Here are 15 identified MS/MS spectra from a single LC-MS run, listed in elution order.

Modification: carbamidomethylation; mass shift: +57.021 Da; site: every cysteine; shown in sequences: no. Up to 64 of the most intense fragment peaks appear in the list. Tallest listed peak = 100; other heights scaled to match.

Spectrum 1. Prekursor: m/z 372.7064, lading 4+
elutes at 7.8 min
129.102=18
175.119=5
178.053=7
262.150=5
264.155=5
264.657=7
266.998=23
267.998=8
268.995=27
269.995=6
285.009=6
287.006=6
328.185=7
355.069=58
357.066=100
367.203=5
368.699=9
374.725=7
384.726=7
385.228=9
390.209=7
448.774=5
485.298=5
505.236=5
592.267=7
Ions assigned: 175.119 (y1+ +R) | 262.150 (y2+ +S) | 390.209 (y3+ +Q) | 505.236 (y4+ +D) | 592.267 (y5+ +S) | 264.155 (b4++) | 328.185 (b5++ +Q) | 384.726 (b6++ +L) | 448.774 (b7++ +K)
Sequence: RRVDQLKSDQSR [90%]
Theoretical neutral mass: 1486.7964 Da | Error: +0.0 ppm | Neutral mass: 1486.796 Da

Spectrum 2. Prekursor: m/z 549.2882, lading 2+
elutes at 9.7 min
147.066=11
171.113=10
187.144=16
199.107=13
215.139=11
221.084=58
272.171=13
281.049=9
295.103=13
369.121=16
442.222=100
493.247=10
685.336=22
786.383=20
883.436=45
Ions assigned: 272.171 (y2+ +PR) | 685.336 (y6+) | 786.383 (y7+ +T) | 883.436 (y8+ +P) | 442.222 (y8++) | 215.139 (b2+ +IT) | 187.144 (a2+) | 171.113 (internal-TP-CO) | 199.107 (internal-TP)
Sequence: ITPTGNQNPR [90%]
Theoretical neutral mass: 1096.5625 Da | Error: -0.6 ppm | Neutral mass: 1096.562 Da

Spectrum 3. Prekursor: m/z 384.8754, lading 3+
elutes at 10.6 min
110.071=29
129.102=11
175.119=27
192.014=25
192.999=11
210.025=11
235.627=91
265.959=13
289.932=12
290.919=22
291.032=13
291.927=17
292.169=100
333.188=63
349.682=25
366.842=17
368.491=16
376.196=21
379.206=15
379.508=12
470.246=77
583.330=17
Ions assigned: 175.119 (y1+ +R) | 333.188 (y3+ +SA) | 470.246 (y4+ +H) | 235.627 (y4++) | 583.330 (y5+ +L) | 292.169 (y5++) | 110.071 (H immonium)
Sequence: GQALEALHSAR [90%]
Theoretical neutral mass: 1151.6047 Da | Error: -0.3 ppm | Neutral mass: 1151.604 Da

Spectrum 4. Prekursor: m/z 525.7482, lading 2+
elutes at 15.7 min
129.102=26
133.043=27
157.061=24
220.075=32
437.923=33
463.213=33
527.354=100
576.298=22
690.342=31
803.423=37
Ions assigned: 463.213 (y5+) | 576.298 (y6+ +L) | 690.342 (y7+ +N) | 803.423 (y8+ +I) | 129.102 (y1-H2O+) | 133.043 (a1+) | 220.075 (a2+)
Sequence: CSINLDGSGK [90%]
Theoretical neutral mass: 1049.4812 Da | Error: +0.7 ppm | Neutral mass: 1049.482 Da

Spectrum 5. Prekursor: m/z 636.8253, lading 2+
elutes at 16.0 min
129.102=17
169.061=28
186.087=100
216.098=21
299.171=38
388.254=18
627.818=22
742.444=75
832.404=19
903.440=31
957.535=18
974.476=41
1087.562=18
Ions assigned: 388.254 (y4+) | 832.404 (y8+) | 903.440 (y9+ +A) | 974.476 (y10+ +A) | 1087.562 (y11+ +L) | 186.087 (b2+ +GQ) | 299.171 (b3+ +L) | 129.102 (y1-H2O+) | 169.061 (b2-NH3+) | 627.818 (parent-H2O++)
Sequence: GQLAAEDAEVAAK [90%]
Theoretical neutral mass: 1271.6357 Da | Error: +0.2 ppm | Neutral mass: 1271.636 Da

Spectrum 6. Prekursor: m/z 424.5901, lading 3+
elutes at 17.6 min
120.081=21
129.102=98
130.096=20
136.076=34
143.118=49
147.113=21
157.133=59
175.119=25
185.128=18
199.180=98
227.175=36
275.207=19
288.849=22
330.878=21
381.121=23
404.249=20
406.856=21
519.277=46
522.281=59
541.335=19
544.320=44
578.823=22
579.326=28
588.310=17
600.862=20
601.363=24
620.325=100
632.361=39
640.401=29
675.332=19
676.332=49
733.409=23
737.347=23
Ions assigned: 147.113 (y1+ +K) | 275.207 (y2+ +K) | 404.249 (y3+ +E) | 519.277 (y4+ +D) | 632.361 (y5+ +L) | 544.320 (y9++) | 600.862 (y10++ +L) | 185.128 (b2+ +AL) | 541.335 (b5+ +KVE) | 640.401 (b6+ +V) | 129.102 (y1-H2O+) | 157.133 (a2+) | 601.363 (y10++ 13C)
Sequence: ALKVEVLDEKK [99%]
Theoretical neutral mass: 1270.7497 Da | Error: -0.9 ppm | Neutral mass: 1270.748 Da

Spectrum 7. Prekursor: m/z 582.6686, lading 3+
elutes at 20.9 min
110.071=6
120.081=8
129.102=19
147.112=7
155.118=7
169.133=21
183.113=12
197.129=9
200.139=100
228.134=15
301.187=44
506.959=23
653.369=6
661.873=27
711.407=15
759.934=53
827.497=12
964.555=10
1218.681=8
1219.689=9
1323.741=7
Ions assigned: 147.112 (y1+ +K) | 301.187 (y3+ +PG) | 827.497 (y8+) | 964.555 (y9+ +H) | 661.873 (y13++) | 711.407 (y14++ +V) | 759.934 (y15++ +P) | 506.959 (y15+++) | 228.134 (b2+ +NI) | 129.102 (y1-H2O+) | 200.139 (a2+) | 169.133 (internal-PV-CO) | 197.129 (internal-PV) | 110.071 (H immonium)
Sequence: NIPVGSTIHGVELKPGK [90%]
Theoretical neutral mass: 1744.9836 Da | Error: +0.2 ppm | Neutral mass: 1744.984 Da

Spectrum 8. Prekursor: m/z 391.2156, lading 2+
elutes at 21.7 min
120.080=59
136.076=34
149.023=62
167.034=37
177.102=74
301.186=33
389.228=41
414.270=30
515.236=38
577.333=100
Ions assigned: 301.186 (y3+ +GPK) | 414.270 (y4+ +L) | 577.333 (y5+ +Y) | 177.102 (a2+) | 120.080 (F immonium) | 136.076 (Y immonium)
Sequence: GFYLGPK [95%]
Theoretical neutral mass: 780.4170 Da | Error: -0.5 ppm | Neutral mass: 780.417 Da

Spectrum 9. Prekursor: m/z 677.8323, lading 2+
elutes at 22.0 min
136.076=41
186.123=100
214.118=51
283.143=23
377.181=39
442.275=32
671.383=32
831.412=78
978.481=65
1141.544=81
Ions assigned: 442.275 (y4+) | 671.383 (y7+ +SAA) | 831.412 (y8+ +C) | 978.481 (y9+ +F) | 1141.544 (y10+ +Y) | 214.118 (b2+ +NV) | 377.181 (b3+ +Y) | 186.123 (a2+) | 136.076 (Y immonium)
Sequence: NVYFCSAAPAVR [90%]
Theoretical neutral mass: 1353.6500 Da | Error: +0.1 ppm | Neutral mass: 1353.650 Da

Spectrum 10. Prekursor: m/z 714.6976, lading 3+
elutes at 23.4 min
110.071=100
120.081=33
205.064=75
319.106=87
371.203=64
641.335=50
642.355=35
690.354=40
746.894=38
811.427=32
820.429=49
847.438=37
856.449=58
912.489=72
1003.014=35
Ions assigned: 371.203 (y3+ +HSK) | 642.355 (y6+ +SAL) | 912.489 (y9+ +NGV) | 690.354 (y14++) | 746.894 (y15++ +L) | 820.429 (y16++ +F) | 205.064 (b2+ +M(ox)G) | 319.106 (b3+ +N) | 811.427 (y16-H2O++) | 847.438 (y17-NH3++) | 110.071 (H immonium) | 120.081 (F immonium)
Sequence: M(ox)GNLAFLGSHSVNGVSALHSK [85%] or anything else [15%]
Theoretical neutral mass: 2141.0688 Da | Error: +1.0 ppm | Neutral mass: 2141.071 Da

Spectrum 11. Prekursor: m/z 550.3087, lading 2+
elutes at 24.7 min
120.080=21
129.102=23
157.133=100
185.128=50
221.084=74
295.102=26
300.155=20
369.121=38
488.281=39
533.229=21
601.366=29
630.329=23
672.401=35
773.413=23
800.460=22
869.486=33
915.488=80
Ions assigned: 488.281 (y4+) | 601.366 (y5+ +L) | 672.401 (y6+ +A) | 800.460 (y7+ +Q) | 915.488 (y8+ +D) | 185.128 (b2+ +AI) | 300.155 (b3+ +D) | 157.133 (a2+)
Sequence: AIDQALAELR [99%]
Theoretical neutral mass: 1098.6033 Da | Error: -0.4 ppm | Neutral mass: 1098.603 Da

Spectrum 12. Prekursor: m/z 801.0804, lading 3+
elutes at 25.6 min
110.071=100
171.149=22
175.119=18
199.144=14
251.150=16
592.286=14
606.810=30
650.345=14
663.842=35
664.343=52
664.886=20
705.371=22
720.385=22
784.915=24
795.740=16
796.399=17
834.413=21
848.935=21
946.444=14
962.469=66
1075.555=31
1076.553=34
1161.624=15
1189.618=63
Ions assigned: 175.119 (y1+ +R) | 592.286 (y5+) | 705.371 (y6+ +L) | 834.413 (y7+ +E) | 962.469 (y8+ +Q) | 1075.555 (y9+ +I) | 606.810 (y10++ +H) | 199.144 (b2+ +VV) | 1189.618 (b10+) | 663.842 (b11++ +H) | 720.385 (b12++ +I) | 848.935 (b14++ +QE) | 171.149 (a2+) | 1161.624 (a10+) | 251.150 (internal-IH) | 110.071 (H immonium) | 664.343 (b11++ 13C) | 1076.553 (y9+ 13C)
Sequence: VVQEDRFTTIHIQELACVSR [90%]
Theoretical neutral mass: 2400.2220 Da | Error: -1.1 ppm | Neutral mass: 2400.219 Da

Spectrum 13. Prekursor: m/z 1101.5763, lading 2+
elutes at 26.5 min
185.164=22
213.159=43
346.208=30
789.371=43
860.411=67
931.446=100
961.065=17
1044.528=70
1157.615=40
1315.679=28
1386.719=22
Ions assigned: 346.208 (y3+ +AQK) | 789.371 (y7+) | 860.411 (y8+ +A) | 931.446 (y9+ +A) | 1044.528 (y10+ +I) | 1157.615 (y11+ +I) | 1315.679 (y13+ +SA) | 1386.719 (y14+ +A) | 213.159 (b2+ +VI) | 185.164 (a2+)
Sequence: VILSQQM(ox)ASAIIAAGQEEAQK [90%]
Theoretical neutral mass: 2201.1362 Da | Error: +0.8 ppm | Neutral mass: 2201.138 Da

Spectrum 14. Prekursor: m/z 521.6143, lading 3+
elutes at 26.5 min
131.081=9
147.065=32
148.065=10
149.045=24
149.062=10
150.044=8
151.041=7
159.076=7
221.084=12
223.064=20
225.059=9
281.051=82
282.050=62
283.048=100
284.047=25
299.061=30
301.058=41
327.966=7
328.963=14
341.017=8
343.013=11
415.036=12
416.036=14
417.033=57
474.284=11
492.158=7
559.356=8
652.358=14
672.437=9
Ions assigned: 559.356 (y5+) | 672.437 (y6+ +I) | 652.358 (y11++) | 159.076 (b2+ +AS) | 131.081 (a2+)
Sequence: ASTDEIHHIIASLR [90%]
Theoretical neutral mass: 1561.8213 Da | Error: -0.1 ppm | Neutral mass: 1561.821 Da

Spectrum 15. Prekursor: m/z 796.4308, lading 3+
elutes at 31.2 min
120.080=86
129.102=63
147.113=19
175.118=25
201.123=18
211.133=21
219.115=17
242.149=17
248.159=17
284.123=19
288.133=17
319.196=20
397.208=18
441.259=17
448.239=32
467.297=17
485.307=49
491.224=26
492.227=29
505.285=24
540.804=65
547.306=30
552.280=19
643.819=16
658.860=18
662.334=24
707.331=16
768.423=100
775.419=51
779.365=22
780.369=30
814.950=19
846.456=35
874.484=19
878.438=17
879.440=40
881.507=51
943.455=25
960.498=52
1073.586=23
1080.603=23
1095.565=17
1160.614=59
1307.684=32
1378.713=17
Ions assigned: 147.113 (y1+ +K) | 248.159 (y2+ +T) | 319.196 (y3+ +A) | 448.239 (y4+ +E) | 547.306 (y5+ +V) | 662.334 (y6+ +D) | 775.419 (y7+ +L) | 846.456 (y8+ +A) | 960.498 (y9+ +N) | 1073.586 (y10+ +L) | 1160.614 (y11+ +S) | 1307.684 (y12+ +F) | 1378.713 (y13+ +A) | 485.307 (b5+) | 768.423 (b8+ +PAD) | 881.507 (b9+ +I) | 441.259 (b9++) | 505.285 (b10++ +Q) | 1080.603 (b11+ +A) | 540.804 (b11++) | 129.102 (y1-H2O+) | 467.297 (b5-H2O+) | 201.123 (internal-SL) | 242.149 (internal-IQ) | 284.123 (internal-PAD) | 397.208 (internal-PADI) | 120.080 (F immonium)
Sequence: GSLKVPADIQAFSLNALDVEATK [99%]
Theoretical neutral mass: 2386.2744 Da | Error: -1.6 ppm | Neutral mass: 2386.271 Da

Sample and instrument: Sample details: material: biological traces on historical clothing; extract: SDS-PAGE single band, trypsin digest. Digested with trypsin. Note that the instrument was Orbitrap Astral.